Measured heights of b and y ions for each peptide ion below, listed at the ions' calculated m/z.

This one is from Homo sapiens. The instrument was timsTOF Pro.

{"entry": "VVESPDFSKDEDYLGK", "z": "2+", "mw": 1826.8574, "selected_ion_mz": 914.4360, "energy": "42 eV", "masses": [1413.653,1054.505,328.187,480.282,839.378,415.219,724.351,1624.738,1348.590,1201.573,1511.654,967.473], "heights": [1000,929,866,812,777,669,625,571,500,428,268,188], "label": ["y12","y9","b3","y4","y7","b4","y6","b14","b12","y10","b13","y8"]}

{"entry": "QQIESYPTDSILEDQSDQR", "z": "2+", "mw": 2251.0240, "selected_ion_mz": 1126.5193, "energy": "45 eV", "masses": [586.283,749.346,303.178,1503.692,633.295,257.124,1504.717,877.365,505.237,1262.590,990.449,1190.565,499.251,748.322,1062.474,947.447], "heights": [1000,897,827,788,756,701,701,638,575,559,527,512,480,433,433,339], "label": ["b5","b6","y2","y13","y5","b2","b13","y7","y4","b11","y8","y10","b4","y6","b9","b8"]}

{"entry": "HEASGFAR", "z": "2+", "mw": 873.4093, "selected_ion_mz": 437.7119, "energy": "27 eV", "masses": [737.358,537.278,700.305,246.156,608.315,338.146], "heights": [1000,955,602,562,545,415], "label": ["y7","y5","b7","y2","y6","b3"]}

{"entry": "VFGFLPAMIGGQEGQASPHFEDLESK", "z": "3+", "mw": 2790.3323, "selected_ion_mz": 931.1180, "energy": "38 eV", "masses": [1171.060,630.299,1188.553,1114.518,1065.992,908.411,1273.105,476.271,451.234,1030.473,564.318,304.166,787.360,863.448,964.953,1033.554], "heights": [1000,889,889,825,746,730,730,714,707,683,675,667,524,500,500,397], "label": ["y22(2+)","y11(2+)","y10","y21(2+)","y20(2+)","y17(2+)","y24(2+)","y4","b4","y19(2+)","b5","b3","y14(2+)","b8","y18(2+)","b10"]}

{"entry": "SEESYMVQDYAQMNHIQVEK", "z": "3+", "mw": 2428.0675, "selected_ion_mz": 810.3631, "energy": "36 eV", "masses": [851.914,599.306,917.435,738.351,377.216,616.366,802.380,867.468,680.838,217.082,1042.482,375.224,998.509,1475.695,1107.004,503.282,826.329,346.124,1126.567,596.220,1360.668,753.425,998.966,1603.753,1197.604], "heights": [1000,774,706,686,588,515,505,500,495,466,446,427,427,412,392,387,377,353,348,314,255,250,152,113,44], "label": ["y14(2+)","y10(2+)","y15(2+)","y12(2+)","y6(2+)","y5","y13(2+)","y7","y11(2+)","b2","y17(2+)","y3","y8","y12","y18(2+)","y4","b7","b3","y9","b5","y11","y6","y16(2+)","y13","y10"]}

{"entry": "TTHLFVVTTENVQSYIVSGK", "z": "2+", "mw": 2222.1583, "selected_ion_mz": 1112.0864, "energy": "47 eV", "masses": [699.382,453.246,291.166,600.314,798.451,1223.627,1324.674,1094.584,1524.790,390.235], "heights": [1000,896,710,531,455,393,338,290,228,166], "label": ["b6","b4","y3","b5","b7","y11","y12","y10","y14","y4"]}

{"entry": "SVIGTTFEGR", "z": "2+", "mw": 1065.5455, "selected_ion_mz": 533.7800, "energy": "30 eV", "masses": [767.368,361.183,710.347,609.299,508.251,880.452,979.521], "heights": [1000,318,308,298,291,266,166], "label": ["y7","y3","y6","y5","y4","y8","y9"]}

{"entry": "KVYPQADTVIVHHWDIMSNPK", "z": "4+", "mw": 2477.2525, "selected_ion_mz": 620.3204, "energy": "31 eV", "masses": [576.281,391.234,896.446,990.471,632.798,616.345,838.932,682.332,687.382,564.269,738.874,931.965,804.392,788.409,995.994,445.241,802.409,1002.525,903.457,1115.609,358.208,1127.530,689.365,1363.658], "heights": [1000,868,725,695,635,545,533,527,515,485,455,437,431,419,413,389,371,329,305,281,156,150,114,54], "label": ["y5","b3","y15(2+)","y8","y10(2+)","b5","y14(2+)","y11(2+)","b6","y9(2+)","y12(2+)","y16(2+)","y7","y13(2+)","y17(2+)","y4","b7","b9","b8","b10","y3","y9","y6","y11"]}

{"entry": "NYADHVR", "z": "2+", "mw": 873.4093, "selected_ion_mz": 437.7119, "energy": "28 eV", "masses": [411.246,597.310,526.273,760.374,601.237], "heights": [1000,1000,738,513,342], "label": ["y3","y5","y4","y6","b5"]}